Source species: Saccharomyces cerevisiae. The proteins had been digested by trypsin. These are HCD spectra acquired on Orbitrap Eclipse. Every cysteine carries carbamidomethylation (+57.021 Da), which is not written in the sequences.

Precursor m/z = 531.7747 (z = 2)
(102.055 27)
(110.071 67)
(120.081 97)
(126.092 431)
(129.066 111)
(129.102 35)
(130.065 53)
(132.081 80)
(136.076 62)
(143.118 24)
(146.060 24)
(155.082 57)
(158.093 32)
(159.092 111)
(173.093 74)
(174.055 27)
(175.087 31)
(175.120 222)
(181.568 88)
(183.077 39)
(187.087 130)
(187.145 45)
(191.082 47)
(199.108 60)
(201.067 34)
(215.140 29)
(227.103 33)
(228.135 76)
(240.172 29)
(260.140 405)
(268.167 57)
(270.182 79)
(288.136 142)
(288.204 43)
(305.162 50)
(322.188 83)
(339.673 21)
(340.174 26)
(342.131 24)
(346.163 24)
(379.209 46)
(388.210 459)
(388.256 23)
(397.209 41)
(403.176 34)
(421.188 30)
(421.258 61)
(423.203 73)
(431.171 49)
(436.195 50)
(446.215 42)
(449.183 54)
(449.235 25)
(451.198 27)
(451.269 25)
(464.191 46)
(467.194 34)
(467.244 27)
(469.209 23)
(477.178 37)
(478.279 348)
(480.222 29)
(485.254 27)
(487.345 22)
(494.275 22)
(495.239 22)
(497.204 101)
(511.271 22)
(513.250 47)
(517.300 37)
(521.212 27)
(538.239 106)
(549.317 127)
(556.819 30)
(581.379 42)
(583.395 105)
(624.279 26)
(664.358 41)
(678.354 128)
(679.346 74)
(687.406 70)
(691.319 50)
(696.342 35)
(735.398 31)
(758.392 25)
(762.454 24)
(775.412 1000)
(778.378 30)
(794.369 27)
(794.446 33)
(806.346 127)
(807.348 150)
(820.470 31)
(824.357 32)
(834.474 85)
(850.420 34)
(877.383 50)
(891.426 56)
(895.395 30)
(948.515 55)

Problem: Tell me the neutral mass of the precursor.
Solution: 1061.535 Da, which is the difference m/z − 1.00728 multiplied by 2.

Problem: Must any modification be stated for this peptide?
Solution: Yes. Modification list: acetylation on K5.

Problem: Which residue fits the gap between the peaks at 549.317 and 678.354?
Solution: The separation is 129.037, consistent with glutamate (E) at residue mass 129.043.

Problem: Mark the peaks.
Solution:
m/z 775.41: y6
m/z 388.21: y6 2+
m/z 126.09: immonium K(ac)-NH3
m/z 260.14: a2
m/z 175.12: y1
m/z 288.14: b2
m/z 678.35: y5
m/z 549.32: y4
m/z 159.09: immonium W
m/z 120.08: immonium F
m/z 379.21: y3
m/z 397.21: internal PEK[+42.0106]
m/z 158.09: y1-NH3
m/z 102.06: immonium E
m/z 758.39: y6-NH3
m/z 143.12: immonium K(ac)

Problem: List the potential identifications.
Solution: TWPEK[+42.0106]FGR
Confidence: 95%